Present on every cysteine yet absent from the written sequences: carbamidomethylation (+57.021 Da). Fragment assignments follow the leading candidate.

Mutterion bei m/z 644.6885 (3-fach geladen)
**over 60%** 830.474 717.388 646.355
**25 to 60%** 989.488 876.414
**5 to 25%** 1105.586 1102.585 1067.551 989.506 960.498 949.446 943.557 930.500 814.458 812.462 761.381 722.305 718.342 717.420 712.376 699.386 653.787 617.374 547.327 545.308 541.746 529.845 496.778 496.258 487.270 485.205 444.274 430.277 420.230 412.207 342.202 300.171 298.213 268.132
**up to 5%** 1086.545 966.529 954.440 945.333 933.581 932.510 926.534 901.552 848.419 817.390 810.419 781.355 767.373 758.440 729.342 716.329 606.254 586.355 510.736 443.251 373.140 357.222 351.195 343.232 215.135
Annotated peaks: y4 at 430.277, y5 +D at 545.308, y6 +T at 646.355, y7 +A at 717.388, y8 +L at 830.474, y9 +L at 943.557, b6 at 761.381, b7 +D at 876.414, b8 +I at 989.488, b9 +L at 1102.585, y3-NH3 at 300.171, y7-H2O at 699.386, y8-H2O at 812.462, y9-NH3 at 926.534, a7 at 848.419, precursor 2+ at 966.529, internal-LLA at 298.213, internal-IDI at 342.202
What it could be:
* FKNEEIDILLATDLAAR (confidence 65%)
* FKNEEIDILIATDLAAR (confidence 35%)
I/L variants: identical fragment masses.

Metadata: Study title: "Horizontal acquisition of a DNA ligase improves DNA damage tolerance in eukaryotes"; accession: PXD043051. Species: Adineta vaga. The sample: material: whole animal soluble protein extract. Protease: trypsin. The spectra were recorded on timsTOF Pro.